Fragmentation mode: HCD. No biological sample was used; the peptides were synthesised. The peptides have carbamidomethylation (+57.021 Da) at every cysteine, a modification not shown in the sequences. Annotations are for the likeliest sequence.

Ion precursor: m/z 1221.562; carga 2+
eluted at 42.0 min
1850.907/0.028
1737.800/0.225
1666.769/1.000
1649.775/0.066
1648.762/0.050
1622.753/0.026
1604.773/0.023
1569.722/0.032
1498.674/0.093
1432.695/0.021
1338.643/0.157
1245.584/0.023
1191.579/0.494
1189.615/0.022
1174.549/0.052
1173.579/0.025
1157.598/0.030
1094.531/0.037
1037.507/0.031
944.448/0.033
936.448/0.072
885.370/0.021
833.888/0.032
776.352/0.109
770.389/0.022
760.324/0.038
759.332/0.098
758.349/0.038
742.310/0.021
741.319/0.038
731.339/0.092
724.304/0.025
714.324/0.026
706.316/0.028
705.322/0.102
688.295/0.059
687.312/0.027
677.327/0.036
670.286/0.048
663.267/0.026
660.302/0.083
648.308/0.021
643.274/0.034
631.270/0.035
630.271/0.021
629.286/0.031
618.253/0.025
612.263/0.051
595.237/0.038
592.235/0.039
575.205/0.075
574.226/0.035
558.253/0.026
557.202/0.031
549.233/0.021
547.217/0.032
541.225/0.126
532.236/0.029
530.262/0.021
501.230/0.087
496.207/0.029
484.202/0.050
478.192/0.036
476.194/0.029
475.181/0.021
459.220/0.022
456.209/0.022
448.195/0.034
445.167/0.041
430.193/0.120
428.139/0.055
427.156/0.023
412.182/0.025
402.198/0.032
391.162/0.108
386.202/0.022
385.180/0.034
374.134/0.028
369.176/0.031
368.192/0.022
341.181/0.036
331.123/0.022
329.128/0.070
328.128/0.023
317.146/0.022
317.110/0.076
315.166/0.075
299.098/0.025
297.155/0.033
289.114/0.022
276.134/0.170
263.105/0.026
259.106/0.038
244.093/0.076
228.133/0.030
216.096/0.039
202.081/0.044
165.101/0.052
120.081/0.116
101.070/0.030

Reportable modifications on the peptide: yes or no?
Negative.

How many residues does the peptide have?
Its length is 23 residues.

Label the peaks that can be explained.
- Q immonium, 101.070
- F immonium, 120.081
- int. SN, 202.081
- int. SQ, 216.096
- int. NL, 228.133
- int. QD, 244.093
- b2-NH3, 259.106
- b2, 276.134
- int. SNL-H2O, 297.155
- int. DSN-H2O, 299.098
- int. SNL, 315.166
- int. DSN, 317.110
- y3-H2O, 317.146
- int. PAC, 329.128
- int. QDS, 331.123
- b3-NH3, 374.134
- int. SNLA, 386.202
- b3, 391.162
- int. DSNL, 430.193
- int. QDSN, 445.167
- int. PACF, 476.194
- b4, 478.192
- b5-H2O, 574.226
- b5-NH3, 575.205
- b5, 592.235
- int. PACFPG, 630.271
- y6-H2O, 648.308
- a6, 677.327
- b6-H2O, 687.312
- b6-NH3, 688.295
- b6, 705.322
- y7-NH3, 706.316
- y14-NH3²⁺, 741.319
- b7-H2O, 758.349
- b7-NH3, 759.332
- b7, 776.352
- y16²⁺, 833.888
- y9, 936.448
- b9, 944.448
- y10, 1037.507
- y11, 1094.531
- y12-H2O, 1173.579
- y12-NH3, 1174.549
- y12, 1191.579
- y13, 1338.643
- y14, 1498.674
- y15, 1569.722
- y16-H2O, 1648.762
- y16-H2O isotope, 1649.775
- y16, 1666.769
- y17, 1737.800
- y18, 1850.907

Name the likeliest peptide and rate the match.
1. FQDSNLAPACFPGTGRGLMSQTS | 99%

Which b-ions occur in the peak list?
b2, b3, b4, b5, b6, b7 and b9.

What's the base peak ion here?
For m/z 1666.769, the assignment is y16: the last 16 residues (PACFPGTGRGLMSQTS), charge 1+.

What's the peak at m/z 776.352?
m/z 776.352 represents b7, namely the first 7 residues (FQDSNLA), charge 1+.